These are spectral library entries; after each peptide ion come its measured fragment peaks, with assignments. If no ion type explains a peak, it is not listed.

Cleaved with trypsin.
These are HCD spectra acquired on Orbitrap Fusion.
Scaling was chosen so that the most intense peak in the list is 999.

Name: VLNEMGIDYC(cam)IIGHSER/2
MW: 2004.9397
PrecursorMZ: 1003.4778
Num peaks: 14
175.1185 999 y1
185.1644 391 a2
213.1589 387 b2
327.2024 379 b3
391.1941 326 y3
456.2454 373 b4
585.2731 775 y5
698.3560 473 y6
971.4698 405 y8
1134.5354 702 y9
1249.5609 850 y10
1362.6427 325 y11
1419.6671 894 y12
1550.7084 498 y13
Reliability: very high

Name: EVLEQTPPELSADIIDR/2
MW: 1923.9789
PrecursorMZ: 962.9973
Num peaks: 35
175.1184 198 y1
185.1643 44 internal-VL-CO
201.1228 176 a2
211.1072 63 b2-H2O
212.1023 82 internal-QT-H2O
213.1591 40 internal-VL
215.1384 84 internal-LE-CO
229.1178 230 b2
230.1131 62 internal-QT
240.0973 72 internal-EQ-H2O
243.1333 219 internal-LE
258.1079 78 internal-EQ
324.1911 108 b3-H2O
330.1656 43 internal-ELS
341.1450 95 internal-EQT-H2O
342.2019 98 b3
359.1553 63 internal-EQT
371.1921 128 internal-LEQ
403.2293 46 y3
453.2340 48 b4-H2O
471.2450 79 b4
472.2411 67 internal-LEQT
516.3138 125 y4
613.3238 254 y11 2+
682.3394 69 b6-H2O
700.3504 64 b6
789.4091 76 y7
902.4913 95 y8
1031.5363 48 y9
1128.5880 150 y10
1207.6265 43 y11-H2O
1225.6396 999 y11
1326.6869 212 y12
1437.7211 51 y13-NH3
1454.7474 46 y13
Reliability: very high

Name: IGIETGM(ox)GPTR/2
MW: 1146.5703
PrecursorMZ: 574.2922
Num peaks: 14
143.1178 215 a2
171.1127 436 b2
175.1187 246 y1
284.1968 278 b3
300.1551 105 internal-GIE
385.2444 105 a4
413.2412 117 b4
430.2411 264 y4
634.2974 523 y6
671.3458 210 y7-CH4SO
735.3454 881 y7
800.3944 139 y8-CH4SO
864.3883 999 y8
1034.4961 515 y10
Reliability: very high